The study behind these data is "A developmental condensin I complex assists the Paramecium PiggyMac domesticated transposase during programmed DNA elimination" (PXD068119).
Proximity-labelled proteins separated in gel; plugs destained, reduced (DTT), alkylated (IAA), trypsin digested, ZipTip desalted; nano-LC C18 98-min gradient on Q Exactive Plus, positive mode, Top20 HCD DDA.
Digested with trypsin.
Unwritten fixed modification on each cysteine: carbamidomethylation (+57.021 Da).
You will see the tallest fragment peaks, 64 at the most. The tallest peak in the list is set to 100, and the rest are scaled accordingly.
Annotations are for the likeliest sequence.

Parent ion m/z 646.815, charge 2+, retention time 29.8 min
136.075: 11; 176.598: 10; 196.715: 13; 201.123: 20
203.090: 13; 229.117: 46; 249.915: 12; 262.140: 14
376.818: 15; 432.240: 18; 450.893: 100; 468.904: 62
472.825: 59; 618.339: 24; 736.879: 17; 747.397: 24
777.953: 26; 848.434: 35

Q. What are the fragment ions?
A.
229.117 → b2
848.434 → y8
747.397 → y7
618.339 → y6
201.123 → a2
432.240 → y4
262.140 → y2

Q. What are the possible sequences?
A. IDSETESVGIDK
Reliability: 99%
Next best: -

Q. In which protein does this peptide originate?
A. Ammonium transporter AmtB-like domain-containing protein (GSPATT00004776001, A0BIN7), residues 404 to 415; number of other genes with the same peptide: 1.

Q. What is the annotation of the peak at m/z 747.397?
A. Assignment for m/z 747.397: y7, i.e. the last 7 residues (ESVGIDK), charge 1+.

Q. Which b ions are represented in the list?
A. b2.

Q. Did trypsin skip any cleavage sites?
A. No.